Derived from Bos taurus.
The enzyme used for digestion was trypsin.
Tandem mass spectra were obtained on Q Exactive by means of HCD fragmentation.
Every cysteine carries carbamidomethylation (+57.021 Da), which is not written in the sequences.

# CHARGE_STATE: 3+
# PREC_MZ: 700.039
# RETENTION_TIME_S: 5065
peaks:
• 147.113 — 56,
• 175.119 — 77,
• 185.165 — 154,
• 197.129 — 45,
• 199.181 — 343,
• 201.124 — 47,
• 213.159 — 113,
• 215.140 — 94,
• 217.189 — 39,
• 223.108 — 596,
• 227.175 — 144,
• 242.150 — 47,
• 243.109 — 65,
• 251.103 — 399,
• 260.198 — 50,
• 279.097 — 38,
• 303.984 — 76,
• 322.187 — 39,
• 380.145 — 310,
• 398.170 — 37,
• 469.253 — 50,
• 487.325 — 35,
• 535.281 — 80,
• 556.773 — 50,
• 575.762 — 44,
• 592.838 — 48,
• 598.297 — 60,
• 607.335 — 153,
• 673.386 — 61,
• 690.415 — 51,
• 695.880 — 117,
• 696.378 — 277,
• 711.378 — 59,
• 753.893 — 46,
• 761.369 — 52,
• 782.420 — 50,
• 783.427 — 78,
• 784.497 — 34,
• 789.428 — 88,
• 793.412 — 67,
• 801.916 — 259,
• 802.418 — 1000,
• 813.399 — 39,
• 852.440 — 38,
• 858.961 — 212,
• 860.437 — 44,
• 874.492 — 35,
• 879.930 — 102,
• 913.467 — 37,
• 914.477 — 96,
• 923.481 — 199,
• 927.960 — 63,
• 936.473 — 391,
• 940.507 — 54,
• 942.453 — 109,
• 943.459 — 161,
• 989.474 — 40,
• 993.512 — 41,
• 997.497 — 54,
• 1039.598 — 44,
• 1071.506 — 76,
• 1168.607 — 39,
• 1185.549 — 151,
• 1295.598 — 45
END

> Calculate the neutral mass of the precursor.
The calculation (m/z − 1.00728) × 3 returns 2097.095 Da.

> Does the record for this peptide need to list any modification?
The answer is no.

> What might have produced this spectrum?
{"LILADREEVEQEADNILK": "almost certain"}

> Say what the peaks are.
ion	m/z
y1	147.113
y2	260.198
y4	487.325
y6	673.386
y7	802.418
y15²⁺	879.930
y16²⁺	936.473
b2	227.175
b8	940.507
b10	1168.607
y8-NH3	913.467
y16-NH3²⁺	927.960
b8-NH3	923.481
a2	199.181

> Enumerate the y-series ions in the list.
y1, y2, y4, y6, y7, y15 and y16.

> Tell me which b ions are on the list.
b2, b8 and b10.

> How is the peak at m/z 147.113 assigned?
m/z 147.113 is assigned as y1, that is, the last residue (K), charge 1+.